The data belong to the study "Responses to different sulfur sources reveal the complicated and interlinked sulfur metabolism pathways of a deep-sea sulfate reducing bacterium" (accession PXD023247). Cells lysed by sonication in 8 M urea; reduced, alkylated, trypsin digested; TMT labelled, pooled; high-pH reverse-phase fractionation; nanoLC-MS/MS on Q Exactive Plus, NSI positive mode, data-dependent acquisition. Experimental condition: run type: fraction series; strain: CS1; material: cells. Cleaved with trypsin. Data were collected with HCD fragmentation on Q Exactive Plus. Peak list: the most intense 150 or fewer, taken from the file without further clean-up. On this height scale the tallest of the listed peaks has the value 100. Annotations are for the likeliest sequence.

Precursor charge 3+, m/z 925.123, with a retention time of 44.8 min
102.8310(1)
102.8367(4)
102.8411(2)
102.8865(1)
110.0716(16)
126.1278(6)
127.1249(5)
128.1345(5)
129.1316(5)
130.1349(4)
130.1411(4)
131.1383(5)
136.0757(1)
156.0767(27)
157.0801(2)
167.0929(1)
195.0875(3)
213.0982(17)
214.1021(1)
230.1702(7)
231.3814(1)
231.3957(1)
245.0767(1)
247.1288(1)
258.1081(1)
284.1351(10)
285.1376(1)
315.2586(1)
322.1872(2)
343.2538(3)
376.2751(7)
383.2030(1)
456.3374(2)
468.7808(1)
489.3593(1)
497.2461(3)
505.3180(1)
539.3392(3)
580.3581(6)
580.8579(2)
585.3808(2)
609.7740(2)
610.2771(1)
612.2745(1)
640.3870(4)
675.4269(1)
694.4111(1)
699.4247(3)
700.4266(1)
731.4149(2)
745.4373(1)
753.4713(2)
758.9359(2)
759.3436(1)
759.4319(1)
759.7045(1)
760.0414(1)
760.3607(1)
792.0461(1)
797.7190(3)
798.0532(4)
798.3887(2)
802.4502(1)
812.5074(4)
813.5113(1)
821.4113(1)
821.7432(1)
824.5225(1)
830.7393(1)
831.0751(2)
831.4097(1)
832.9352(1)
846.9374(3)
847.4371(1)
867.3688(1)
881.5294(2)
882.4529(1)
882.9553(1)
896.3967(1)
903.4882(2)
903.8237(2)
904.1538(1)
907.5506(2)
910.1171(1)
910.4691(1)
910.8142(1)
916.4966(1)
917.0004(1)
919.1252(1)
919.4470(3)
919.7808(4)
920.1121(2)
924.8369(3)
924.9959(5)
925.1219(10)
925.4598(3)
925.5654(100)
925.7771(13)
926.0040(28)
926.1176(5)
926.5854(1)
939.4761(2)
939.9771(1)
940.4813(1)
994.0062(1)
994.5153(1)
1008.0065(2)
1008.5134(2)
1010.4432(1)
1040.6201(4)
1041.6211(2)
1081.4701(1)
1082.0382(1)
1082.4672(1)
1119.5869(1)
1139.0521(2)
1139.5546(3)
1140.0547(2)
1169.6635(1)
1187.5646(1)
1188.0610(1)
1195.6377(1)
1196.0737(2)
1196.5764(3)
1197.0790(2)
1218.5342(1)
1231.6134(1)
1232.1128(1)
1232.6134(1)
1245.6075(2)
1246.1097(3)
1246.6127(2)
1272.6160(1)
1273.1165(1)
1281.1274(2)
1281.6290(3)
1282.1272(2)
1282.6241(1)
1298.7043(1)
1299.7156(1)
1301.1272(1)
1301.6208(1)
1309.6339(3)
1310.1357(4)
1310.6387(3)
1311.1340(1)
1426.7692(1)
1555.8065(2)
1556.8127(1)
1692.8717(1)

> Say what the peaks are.
156.0767 → y1
213.0982 → y2
284.1351 → y3
383.2030 → y4
497.2461 → y5
612.2745 → y6
759.3436 → y7
896.3967 → y8
1010.4432 → y9
1218.5342 → y11
609.7740 → y11++
867.3688 → y15++
343.2538 → b1
456.3374 → b2
585.3808 → b3
699.4247 → b4
812.5074 → b5
1040.6201 → b7
1169.6635 → b8
1298.7043 → b9
1426.7692 → b10
1555.8065 → b11
1692.8717 → b12
846.9374 → b12++
882.4529 → b13++
939.4761 → b14++
1008.0065 → b15++
1139.0521 → b17++
1196.0737 → b18++
1245.6075 → b19++
1281.1274 → b20++
1309.6339 → b21++
195.0875 → y2-H2O
1187.5646 → b18-NH3++
1272.6160 → b20-NH3++
1301.1272 → b21-NH3++
315.2586 → a1
919.4470 → precursor-NH3+++
925.1219 → precursor+++
245.0767 → internal DE
258.1081 → internal EQ
110.0716 → imm. H
230.1702 → intact tag
126.1278 → tag reporter
127.1249 → tag reporter
128.1345 → tag reporter
129.1316 → tag reporter
130.1349 → tag reporter
130.1411 → tag reporter
131.1383 → tag reporter
157.0801 → y1 iso1
214.1021 → y2 iso1
285.1376 → y3 iso1
610.2771 → y11++ iso1
700.4266 → b4 iso1
813.5113 → b5 iso1
847.4371 → b12++ iso1
882.9553 → b13++ iso1
919.7808 → precursor-NH3+++ iso1
920.1121 → precursor-NH3+++ iso2
925.4598 → precursor+++ iso1
939.9771 → b14++ iso1
940.4813 → b14++ iso2
1008.5134 → b15++ iso1
1041.6211 → b7 iso1
1139.5546 → b17++ iso1
1140.0547 → b17++ iso2
1188.0610 → b18-NH3++ iso1
1196.5764 → b18++ iso1
1197.0790 → b18++ iso2
1246.1097 → b19++ iso1
1246.6127 → b19++ iso2
1273.1165 → b20-NH3++ iso1
1281.6290 → b20++ iso1
1282.1272 → b20++ iso2
1282.6241 → b20++ iso3
1299.7156 → b9 iso1
1301.6208 → b21-NH3++ iso1
1310.1357 → b21++ iso1
1310.6387 → b21++ iso2
1311.1340 → b21++ iso3
1556.8127 → b11 iso1

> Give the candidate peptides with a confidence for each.
1) (+229.16)-LLENIIDEEQEHANHFDNVAGH | secure, 99%